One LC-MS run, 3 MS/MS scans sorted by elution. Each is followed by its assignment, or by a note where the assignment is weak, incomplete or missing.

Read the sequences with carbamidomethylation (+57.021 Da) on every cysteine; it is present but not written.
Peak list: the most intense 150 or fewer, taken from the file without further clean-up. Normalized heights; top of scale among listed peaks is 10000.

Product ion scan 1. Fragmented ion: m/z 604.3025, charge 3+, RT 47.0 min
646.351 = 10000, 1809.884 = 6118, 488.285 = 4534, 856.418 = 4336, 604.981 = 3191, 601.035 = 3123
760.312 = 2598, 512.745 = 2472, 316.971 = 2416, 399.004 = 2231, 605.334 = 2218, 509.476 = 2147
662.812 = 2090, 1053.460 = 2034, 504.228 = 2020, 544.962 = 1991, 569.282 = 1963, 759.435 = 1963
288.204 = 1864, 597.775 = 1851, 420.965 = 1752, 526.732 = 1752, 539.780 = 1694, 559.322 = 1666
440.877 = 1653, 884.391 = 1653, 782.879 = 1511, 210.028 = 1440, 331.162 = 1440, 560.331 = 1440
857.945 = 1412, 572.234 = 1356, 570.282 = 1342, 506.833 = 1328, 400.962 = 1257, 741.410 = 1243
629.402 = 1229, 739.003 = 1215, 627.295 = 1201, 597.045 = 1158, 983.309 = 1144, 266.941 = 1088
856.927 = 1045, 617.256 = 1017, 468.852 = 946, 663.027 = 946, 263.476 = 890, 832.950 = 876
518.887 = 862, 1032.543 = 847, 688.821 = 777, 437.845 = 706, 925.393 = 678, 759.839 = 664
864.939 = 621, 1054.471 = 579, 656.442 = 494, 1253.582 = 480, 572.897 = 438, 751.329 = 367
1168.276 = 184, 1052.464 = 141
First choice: VFDKDQN[Deamidated]GFISAAELR
ID confidence: strong, 90%
Other contenders: none
Precursor error: -2.2 ppm
Matched intensity: 30%
Backbone bonds with an ion: 8 of 15
Neutral mass: 1809.886 Da
Peak identities:
  646.35 y(6)
  488.29 y(4)
  856.42 y(15)++
  759.44 y(7)
  288.20 y(2)
  526.73 b(9)++
  539.78 y(10)++
  559.32 y(5)
  782.88 y(14)++
  856.93 y(15)++ M+1
  688.82 b(13)-H2O++
  1052.46 b(9)

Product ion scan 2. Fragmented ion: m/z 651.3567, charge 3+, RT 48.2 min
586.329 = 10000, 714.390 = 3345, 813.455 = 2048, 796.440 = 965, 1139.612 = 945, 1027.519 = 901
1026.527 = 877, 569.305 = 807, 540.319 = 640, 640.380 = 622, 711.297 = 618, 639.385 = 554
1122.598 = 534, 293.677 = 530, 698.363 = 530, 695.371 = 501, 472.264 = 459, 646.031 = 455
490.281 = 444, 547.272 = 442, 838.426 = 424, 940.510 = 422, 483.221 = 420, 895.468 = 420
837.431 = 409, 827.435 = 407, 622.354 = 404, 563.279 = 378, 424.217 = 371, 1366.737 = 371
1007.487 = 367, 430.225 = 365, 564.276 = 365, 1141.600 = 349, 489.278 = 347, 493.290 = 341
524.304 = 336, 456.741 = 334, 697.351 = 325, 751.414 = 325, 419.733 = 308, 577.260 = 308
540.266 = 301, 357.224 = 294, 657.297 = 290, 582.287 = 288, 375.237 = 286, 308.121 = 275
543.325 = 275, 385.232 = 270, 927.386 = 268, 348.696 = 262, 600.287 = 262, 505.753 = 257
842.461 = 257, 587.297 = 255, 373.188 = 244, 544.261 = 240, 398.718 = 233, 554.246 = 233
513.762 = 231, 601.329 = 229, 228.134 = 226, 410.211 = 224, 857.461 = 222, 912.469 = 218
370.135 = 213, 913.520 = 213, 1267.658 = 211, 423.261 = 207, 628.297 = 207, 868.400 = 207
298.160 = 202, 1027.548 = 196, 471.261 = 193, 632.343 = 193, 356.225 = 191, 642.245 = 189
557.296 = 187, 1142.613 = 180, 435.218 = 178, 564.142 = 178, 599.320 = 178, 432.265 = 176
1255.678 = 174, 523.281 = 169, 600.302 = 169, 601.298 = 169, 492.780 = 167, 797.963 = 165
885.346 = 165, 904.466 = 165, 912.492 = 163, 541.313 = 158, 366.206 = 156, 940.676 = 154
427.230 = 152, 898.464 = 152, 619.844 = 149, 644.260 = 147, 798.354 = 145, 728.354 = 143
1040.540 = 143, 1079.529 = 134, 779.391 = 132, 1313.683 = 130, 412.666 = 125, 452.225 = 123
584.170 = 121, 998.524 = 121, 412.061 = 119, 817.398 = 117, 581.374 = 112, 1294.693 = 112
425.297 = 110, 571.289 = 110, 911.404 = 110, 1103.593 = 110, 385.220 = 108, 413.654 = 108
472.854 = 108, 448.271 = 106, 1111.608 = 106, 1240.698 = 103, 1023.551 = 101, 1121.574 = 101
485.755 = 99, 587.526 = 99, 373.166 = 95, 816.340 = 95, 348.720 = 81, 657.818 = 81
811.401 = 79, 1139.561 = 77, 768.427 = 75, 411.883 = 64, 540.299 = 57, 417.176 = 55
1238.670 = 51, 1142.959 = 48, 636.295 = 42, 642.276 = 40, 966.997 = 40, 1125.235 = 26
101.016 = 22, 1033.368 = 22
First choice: not identified
Neutral mass: 1951.048 Da

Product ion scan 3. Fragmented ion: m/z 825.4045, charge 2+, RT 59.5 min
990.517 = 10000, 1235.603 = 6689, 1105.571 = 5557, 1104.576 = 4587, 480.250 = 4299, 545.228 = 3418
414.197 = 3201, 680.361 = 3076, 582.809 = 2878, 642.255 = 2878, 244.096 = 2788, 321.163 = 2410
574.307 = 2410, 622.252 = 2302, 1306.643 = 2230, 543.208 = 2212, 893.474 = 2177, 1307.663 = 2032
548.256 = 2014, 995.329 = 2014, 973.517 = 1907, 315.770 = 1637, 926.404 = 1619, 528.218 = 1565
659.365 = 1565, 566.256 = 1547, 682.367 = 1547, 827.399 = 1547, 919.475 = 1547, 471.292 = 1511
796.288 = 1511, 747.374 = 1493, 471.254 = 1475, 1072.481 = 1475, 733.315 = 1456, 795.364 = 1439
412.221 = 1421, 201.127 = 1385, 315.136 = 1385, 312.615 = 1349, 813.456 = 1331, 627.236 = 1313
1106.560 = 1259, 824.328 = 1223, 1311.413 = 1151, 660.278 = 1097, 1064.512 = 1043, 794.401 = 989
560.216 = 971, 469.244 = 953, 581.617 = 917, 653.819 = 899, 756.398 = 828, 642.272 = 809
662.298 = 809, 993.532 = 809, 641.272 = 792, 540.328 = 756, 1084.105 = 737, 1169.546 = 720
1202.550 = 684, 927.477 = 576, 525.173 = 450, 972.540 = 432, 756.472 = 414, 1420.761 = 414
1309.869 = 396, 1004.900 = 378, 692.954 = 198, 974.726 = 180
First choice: N[Deamidated]QVAMNPVNTVFDAK with an M+1 precursor
ID confidence: strong, 90%
Other contenders: none
Matched intensity: 50%
Backbone bonds with an ion: 9 of 14
Neutral mass: 1648.794 Da (M+1 peak)
Peak identities:
  990.52 y(9)
  1235.60 y(11)
  1105.57 y(10) M+1
  1104.58 y(10)
  480.25 y(4)
  545.23 b(5)
  414.20 b(4)
  680.36 y(6)
  642.26 b(6)-NH3
  244.10 b(2)
  1306.64 y(12)
  893.47 y(8)
  973.52 y(9)-NH3
  528.22 b(5)-NH3
  412.22 internal PVNT
  201.13 y(2)-NH3
  794.40 y(7)
  653.82 y(12)++
  642.27 b(6)-H2O M+1
  641.27 b(6)-H2O
  1169.55 b(11)

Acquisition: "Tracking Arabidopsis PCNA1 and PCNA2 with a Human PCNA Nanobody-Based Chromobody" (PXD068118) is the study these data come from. Sample origin: Arabidopsis thaliana. Recorded for this sample: material: flower buds; treatment: pull-down with RFP-Trap; extract: formaldehyde cross-linked RFP-Trap immunoprecipitate. Digestion enzyme: trypsin. Spectra from timsTOF Pro 2.